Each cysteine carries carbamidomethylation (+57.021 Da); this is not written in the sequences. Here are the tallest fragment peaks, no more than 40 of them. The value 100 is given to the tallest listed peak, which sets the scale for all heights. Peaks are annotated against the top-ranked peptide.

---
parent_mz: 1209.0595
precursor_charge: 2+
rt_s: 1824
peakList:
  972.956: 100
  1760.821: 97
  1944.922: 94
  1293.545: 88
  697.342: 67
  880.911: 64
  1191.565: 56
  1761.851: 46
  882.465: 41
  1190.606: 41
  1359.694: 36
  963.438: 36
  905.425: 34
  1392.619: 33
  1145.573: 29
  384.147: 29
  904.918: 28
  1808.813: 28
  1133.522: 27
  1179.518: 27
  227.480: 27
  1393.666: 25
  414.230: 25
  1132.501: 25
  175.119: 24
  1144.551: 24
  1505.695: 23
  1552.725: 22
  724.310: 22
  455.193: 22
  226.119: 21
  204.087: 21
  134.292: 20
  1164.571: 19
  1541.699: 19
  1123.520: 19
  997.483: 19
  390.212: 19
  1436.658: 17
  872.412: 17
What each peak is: {"175.119": "y1", "390.212": "y3", "963.438": "y8", "1179.518": "y10", "1293.545": "y11", "1392.619": "y12", "1505.695": "y13", "1760.821": "y16", "880.911": "y16^2", "1944.922": "y18", "972.956": "y18^2", "1541.699": "b17", "872.412": "y16-NH3^2", "384.147": "b5-H2O", "455.193": "b6-H2O", "1436.658": "b16-H2O", "226.119": "GAP internal", "414.230": "LVNS internal"}
Best hit: ASADGAPSPGTLVNSESEEEVQSR, probability 90%
Modifications: none
Matched intensity: 53%
Cleavages seen: 10 of 23
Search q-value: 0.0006
Species: Bos taurus
Observed mass: 2416.104 Da

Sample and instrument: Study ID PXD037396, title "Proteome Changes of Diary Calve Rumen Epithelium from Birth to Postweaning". The sample was obtained from Bos taurus. Experimental condition: strain: Holstein; material: rumen epithelium. Digestion was done with trypsin. Instrument = Q Exactive HF; fragmentation = HCD.